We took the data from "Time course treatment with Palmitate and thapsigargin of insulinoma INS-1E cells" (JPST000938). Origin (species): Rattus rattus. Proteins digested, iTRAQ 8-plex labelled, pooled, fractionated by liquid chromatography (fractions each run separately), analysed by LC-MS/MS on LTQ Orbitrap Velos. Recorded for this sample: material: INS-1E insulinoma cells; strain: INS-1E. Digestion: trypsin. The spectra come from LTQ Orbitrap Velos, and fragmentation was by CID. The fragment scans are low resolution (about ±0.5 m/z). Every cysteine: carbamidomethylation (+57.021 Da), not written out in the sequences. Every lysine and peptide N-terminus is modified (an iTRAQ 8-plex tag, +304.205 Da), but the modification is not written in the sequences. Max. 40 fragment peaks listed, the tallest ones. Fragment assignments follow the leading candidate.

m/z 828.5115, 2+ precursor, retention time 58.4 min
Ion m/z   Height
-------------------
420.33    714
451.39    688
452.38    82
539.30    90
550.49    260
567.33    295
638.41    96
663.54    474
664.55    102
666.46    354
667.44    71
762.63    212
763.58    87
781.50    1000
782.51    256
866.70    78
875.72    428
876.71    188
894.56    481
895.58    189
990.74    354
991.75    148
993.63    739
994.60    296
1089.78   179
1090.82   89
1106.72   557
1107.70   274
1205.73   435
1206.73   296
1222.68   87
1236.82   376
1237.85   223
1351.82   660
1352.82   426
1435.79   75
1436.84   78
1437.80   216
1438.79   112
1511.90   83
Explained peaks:
451.39	y1
550.49	y2
663.54	y3
762.63	y4
875.72	y5
990.74	y6
1089.78	y7
1236.82	y8
420.33	b1
567.33	b2
666.46	b3
781.50	b4
894.56	b5
993.63	b6
1106.72	b7
1205.73	b8
539.30	a2
638.41	a3
866.70	a5
452.38	y1 isotope
664.55	y3 isotope
667.44	b3 isotope
763.58	y4 isotope
782.51	b4 isotope
876.71	y5 isotope
895.58	b5 isotope
991.75	y6 isotope
994.60	b6 isotope
1090.82	y7 isotope
1107.70	b7 isotope
1206.73	b8 isotope
1237.85	y8 isotope
Rank 1: DFVDLVLVK
Match confidence: 0.99
Modifications: only the fixed ones
Theoretical neutral mass: 1655.0119 Da
Share of listed intensity explained: 85%
Precursor neutral mass: 1655.008 Da